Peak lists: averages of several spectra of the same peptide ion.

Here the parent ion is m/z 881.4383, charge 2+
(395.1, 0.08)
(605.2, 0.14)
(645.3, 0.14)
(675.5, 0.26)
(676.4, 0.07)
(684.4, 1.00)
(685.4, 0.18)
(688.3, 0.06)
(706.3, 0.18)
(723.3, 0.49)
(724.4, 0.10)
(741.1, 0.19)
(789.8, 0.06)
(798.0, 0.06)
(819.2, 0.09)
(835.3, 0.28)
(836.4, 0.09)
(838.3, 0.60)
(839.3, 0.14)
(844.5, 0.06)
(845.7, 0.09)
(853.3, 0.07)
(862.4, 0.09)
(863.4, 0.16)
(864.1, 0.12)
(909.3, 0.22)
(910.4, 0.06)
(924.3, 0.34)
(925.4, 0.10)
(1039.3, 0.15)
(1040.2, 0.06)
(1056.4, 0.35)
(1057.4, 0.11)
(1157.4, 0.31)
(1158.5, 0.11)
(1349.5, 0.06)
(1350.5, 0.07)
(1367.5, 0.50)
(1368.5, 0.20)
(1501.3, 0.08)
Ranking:
  Q(-17.03)GLLPLTFADPSDYNK (very strong, 99%)
Modified residues: cyclisation to pyroglutamate on Q1
Molecular formula: C81H120N18O26
Intensity explained: 79%
Protein's organism: Rattus norvegicus
Ion assignments:
684.4 y12++
838.3 y7
1367.5 y12
723.3 y6
1056.4 y9
924.3 b9
1157.4 y10
835.3 b8-H2O
909.3 y8
1368.5 y12 iso1
741.1 y13++
706.3 b7
1039.3 y9-NH3 or b10
605.2 b6
839.3 y7 iso1
1158.5 y10 iso1
1057.4 y9 iso1
925.4 b9 iso1
724.4 y6 iso1
395.1 b4
853.3 b8
1350.5 y12-NH3
910.4 y8 iso1
688.3 b7-H2O
1349.5 y12-H2O

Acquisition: This one is from Rattus norvegicus. Fragmentation = CID. Fragment m/z values are accurate only to about 0.5.